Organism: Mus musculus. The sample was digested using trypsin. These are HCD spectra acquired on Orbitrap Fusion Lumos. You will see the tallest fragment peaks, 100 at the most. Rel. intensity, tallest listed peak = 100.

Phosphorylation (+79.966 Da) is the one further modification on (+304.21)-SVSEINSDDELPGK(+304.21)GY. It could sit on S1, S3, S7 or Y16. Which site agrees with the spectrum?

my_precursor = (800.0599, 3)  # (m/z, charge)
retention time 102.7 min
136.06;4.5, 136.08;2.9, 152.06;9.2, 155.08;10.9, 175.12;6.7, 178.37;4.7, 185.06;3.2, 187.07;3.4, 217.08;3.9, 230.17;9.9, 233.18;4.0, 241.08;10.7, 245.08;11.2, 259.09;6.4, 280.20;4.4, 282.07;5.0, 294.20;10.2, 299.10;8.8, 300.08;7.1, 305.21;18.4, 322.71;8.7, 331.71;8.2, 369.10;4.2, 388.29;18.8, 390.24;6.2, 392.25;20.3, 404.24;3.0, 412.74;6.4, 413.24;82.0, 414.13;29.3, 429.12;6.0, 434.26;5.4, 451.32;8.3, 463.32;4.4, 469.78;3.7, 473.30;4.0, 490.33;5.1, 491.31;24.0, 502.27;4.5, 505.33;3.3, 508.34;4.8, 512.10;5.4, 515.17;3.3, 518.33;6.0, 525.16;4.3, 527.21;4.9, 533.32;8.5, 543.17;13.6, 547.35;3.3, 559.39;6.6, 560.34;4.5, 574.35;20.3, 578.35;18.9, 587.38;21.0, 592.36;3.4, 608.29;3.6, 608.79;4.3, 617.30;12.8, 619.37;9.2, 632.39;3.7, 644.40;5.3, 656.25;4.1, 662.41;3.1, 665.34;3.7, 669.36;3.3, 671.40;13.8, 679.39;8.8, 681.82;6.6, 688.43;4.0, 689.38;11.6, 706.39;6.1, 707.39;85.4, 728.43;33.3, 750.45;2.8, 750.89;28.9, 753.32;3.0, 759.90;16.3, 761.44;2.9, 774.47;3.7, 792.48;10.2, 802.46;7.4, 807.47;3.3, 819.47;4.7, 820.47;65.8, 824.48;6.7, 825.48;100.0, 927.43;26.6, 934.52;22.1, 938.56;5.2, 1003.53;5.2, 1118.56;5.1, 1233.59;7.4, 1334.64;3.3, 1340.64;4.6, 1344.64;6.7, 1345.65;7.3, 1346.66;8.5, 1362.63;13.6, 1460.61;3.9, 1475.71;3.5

On the basis of b4 at 707.39, b5 at 820.47 and b6 at 934.52, the site that fits is S7, not S3. The evidence from b2 at 491.31, b4 at 707.39 and b5 at 820.47 fits S7 and not S1. Judged by y5++ at 413.24, y4 at 728.43 and y5 at 825.48, the fit is to S7 and not to Y16. The modification is located at S7, i.e. (+304.21)-SVSEINS(+79.97)DDELPGK(+304.21)GY.

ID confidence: 99%
Peaks accounted for: [(136.08, "imm. Y"), (155.08, "PG internal"), (217.08, "SE internal"), (245.08, "DE internal"), (305.21, "tag ion"), (392.25, "b1"), (413.24, "y5++"), (463.32, "a2"), (469.78, "y6++"), (473.30, "b2-H2O"), (490.33, "GK(+304.21) internal"), (491.31, "b2"), (512.10, "NS(+79.97)DD internal"), (547.35, "GK(+304.21)G internal"), (560.34, "b3-H2O"), (578.35, "b3"), (587.38, "PGK(+304.21) internal"), (644.40, "PGK(+304.21)G internal"), (671.40, "y3"), (679.39, "a4"), (689.38, "b4-H2O"), (707.39, "b4"), (728.43, "y4"), (792.48, "a5"), (802.46, "b5-H2O"), (820.47, "b5"), (825.48, "y5"), (934.52, "b6"), (938.56, "y6"), (1003.53, "b7-H3PO4"), (1118.56, "b8-H3PO4"), (1233.59, "b9-H3PO4"), (1362.63, "b10-H3PO4"), (1460.61, "b10"), (1475.71, "b11-H3PO4")]